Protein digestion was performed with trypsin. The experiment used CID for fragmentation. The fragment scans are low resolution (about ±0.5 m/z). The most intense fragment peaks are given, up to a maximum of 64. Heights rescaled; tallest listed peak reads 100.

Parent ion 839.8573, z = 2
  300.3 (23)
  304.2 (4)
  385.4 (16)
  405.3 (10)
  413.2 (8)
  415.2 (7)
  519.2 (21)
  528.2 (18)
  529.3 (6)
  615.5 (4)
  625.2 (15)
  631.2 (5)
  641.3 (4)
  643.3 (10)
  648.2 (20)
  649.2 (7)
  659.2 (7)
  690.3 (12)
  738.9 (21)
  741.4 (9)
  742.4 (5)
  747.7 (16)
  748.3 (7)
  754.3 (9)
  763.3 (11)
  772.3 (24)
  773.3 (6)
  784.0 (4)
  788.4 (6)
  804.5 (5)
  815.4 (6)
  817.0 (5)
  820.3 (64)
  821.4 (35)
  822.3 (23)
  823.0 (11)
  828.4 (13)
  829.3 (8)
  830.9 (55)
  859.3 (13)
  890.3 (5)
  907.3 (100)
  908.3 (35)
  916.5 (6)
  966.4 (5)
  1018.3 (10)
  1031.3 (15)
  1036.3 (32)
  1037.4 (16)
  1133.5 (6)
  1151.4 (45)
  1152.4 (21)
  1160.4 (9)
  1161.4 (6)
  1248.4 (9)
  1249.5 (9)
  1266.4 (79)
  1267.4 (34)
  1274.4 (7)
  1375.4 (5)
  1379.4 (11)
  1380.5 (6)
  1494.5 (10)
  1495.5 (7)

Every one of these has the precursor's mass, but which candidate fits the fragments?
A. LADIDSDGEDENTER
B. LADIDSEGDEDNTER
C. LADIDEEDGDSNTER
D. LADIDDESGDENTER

D; LADIDDESGDENTER. Ion matches (b and y): 20 for A, 18 for B, 15 for C and 25 for D.

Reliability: 99%
Labelled peaks:
* 907.3 = y8
* 1266.4 = y11
* 820.3 = y7
* 830.9 = p-H2O^2
* 1151.4 = y10
* 821.4 = y7 M+1
* 908.3 = y8 M+1
* 1267.4 = y11 M+1
* 1036.3 = y9
* 772.3 = b7
* 300.3 = b3
* 519.2 = y4
* 1152.4 = y10 M+1
* 738.9 = y13-H2O^2
* 648.2 = y5
* 528.2 = b5
* 747.7 = y13^2
* 1037.4 = y9 M+1
* 1031.3 = b10
* 625.2 = b6-H2O
* 859.3 = b8
* 690.3 = y12^2
* 763.3 = y6
* 1379.4 = y12
* 1494.5 = y13
* 643.3 = b6
* 405.3 = y3
* 1018.3 = y9-H2O
* 1160.4 = b11
* 1248.4 = y11-H2O
* 754.3 = b7-H2O
* 1249.5 = y11-H2O M+1
* 413.2 = b4
* 1495.5 = y13 M+1
* 1274.4 = b12
* 649.2 = y5 M+1
* 1380.5 = y12 M+1
* 773.3 = b7 M+1
* 529.3 = b5 M+1
* 1133.5 = y10-H2O
* 916.5 = b9
* 1161.4 = b11 M+1
* 1375.4 = b13
* 631.2 = y5-NH3
* 890.3 = y8-NH3
* 304.2 = y2